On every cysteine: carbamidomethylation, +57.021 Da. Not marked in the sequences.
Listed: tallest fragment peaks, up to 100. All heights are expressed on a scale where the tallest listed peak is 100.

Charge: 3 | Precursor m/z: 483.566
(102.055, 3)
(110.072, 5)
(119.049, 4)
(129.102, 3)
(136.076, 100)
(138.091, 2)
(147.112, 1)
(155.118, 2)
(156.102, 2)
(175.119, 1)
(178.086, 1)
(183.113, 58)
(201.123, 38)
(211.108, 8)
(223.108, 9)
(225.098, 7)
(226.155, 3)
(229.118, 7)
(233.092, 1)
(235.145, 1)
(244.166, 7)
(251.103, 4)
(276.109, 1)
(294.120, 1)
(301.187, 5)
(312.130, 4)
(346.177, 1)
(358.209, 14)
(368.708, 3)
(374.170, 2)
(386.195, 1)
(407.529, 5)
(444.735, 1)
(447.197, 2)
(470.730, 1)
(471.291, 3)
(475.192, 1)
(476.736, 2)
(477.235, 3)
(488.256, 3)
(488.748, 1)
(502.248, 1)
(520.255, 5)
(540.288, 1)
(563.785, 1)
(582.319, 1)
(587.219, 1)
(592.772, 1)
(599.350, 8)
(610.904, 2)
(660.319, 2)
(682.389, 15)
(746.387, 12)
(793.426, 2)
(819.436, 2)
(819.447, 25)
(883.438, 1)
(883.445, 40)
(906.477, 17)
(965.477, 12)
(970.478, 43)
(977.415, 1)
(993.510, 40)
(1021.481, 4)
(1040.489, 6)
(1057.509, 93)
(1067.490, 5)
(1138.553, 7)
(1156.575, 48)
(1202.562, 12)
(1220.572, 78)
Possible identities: {"EVYSSHM(ox)QLGGPK": 0.99}
Modified residues: oxidation on M7
Formula: C62H97N17O21S
Calculated monoisotopic mass: 1447.6766 Da
Share of listed intensity explained: 84%
Bond coverage: 12 of 12
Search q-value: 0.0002
Observed mass: 1447.676 Da
Order taken from the database: none
Ion assignments: 102.055 a1 | 110.072 imm. H | 129.102 y1-18 | 136.076 imm. Y | 147.112 y1 | 201.123 a2 | 211.108 b2-18 | 223.108 internal YS-28 | 225.098 internal SH | 226.155 y2-18 | 229.118 b2 | 233.092 internal YS-18 | 244.166 y2 | 251.103 internal YS | 294.120 internal SSH-18 | 301.187 y3 | 312.130 internal SSH | 358.209 y4 | 374.170 b3-18 | 407.529 y11^3 | 471.291 y5 | 475.192 internal YSSH | 476.736 y9-18^2 | 520.255 y10-18^2 | 582.319 y6-17 | 599.350 y6 | 660.319 y12^2 | 682.389 y7-64 | 746.387 y7 | 819.447 y8-64 | 883.445 y8 | 906.477 y9-64 | 970.478 y9 | 993.510 y10-64 | 1040.489 y10-17 | 1057.509 y10 | 1156.575 y11-64 | 1202.562 y11-18 | 1220.572 y11

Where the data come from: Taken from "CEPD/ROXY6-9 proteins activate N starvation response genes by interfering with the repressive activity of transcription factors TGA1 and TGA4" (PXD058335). The material is from Arabidopsis thaliana. Experimental condition: strain: Col-0; material: root; treatment: biotin 150 µM, 1 h; extract: streptavidin pull-down of biotinylated proteins. Proteins were proteolysed with trypsin. Data were collected on Q Exactive HF. The software merged each recognised isotope cluster into one peak at charge 1.